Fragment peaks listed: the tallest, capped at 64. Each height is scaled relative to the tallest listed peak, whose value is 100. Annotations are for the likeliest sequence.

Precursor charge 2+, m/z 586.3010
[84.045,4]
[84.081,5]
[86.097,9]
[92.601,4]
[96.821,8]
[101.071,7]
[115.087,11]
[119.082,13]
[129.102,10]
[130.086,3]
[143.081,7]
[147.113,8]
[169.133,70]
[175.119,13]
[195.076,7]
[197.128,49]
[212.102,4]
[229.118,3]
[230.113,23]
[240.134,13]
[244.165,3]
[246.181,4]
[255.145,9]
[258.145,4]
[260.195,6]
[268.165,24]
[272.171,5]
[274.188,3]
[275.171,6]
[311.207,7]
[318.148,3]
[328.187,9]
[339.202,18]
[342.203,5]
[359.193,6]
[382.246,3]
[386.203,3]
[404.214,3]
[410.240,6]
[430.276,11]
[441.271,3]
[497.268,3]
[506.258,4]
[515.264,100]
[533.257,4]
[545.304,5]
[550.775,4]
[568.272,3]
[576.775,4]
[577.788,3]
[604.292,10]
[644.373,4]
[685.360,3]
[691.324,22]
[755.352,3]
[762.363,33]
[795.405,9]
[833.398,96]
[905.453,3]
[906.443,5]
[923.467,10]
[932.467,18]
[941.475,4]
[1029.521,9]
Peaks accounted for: 147.11 y1 +K; 275.17 y2 +Q; 404.21 y3 +E; 533.26 y4 +E; 604.29 y5 +A; 691.32 y6 +S; 762.36 y7 +A; 833.40 y8 +A; 932.47 y9 +V; 1029.52 y10 +P; 515.26 y10++; 143.08 b2 +AA; 240.13 b3 +P; 339.20 b4 +V; 410.24 b5 +A; 129.10 y1-H2O; 130.09 y1-NH3; 258.15 y2-NH3; 386.20 y3-H2O; 506.26 y10-H2O++; 115.09 a2; 311.21 a4; 382.25 a5; 577.79 precursor-NH3++; 169.13 int(PV-CO); 197.13 int(PV); 212.10 int(AAS-H2O); 230.11 int(AAS); 268.17 int(APV); 497.27 int(PVAASA); 84.05 imm(E-H2O); 84.08 imm(K-NH3); 101.07 imm(Q)
Peptide: AAPVAASAEEQK - 0.99
Mods: none
Formula: C49H82N14O19
Calculated monoisotopic mass: 1170.5881 Da
Error: -0.5 ppm
Cleavages seen: 10 of 11
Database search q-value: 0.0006
Order taken from the database: none

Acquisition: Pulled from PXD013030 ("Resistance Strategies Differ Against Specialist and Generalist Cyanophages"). Enzyme used for proteolysis: trypsin. The instrument in this experiment was Q Exactive; ions were fragmented by HCD.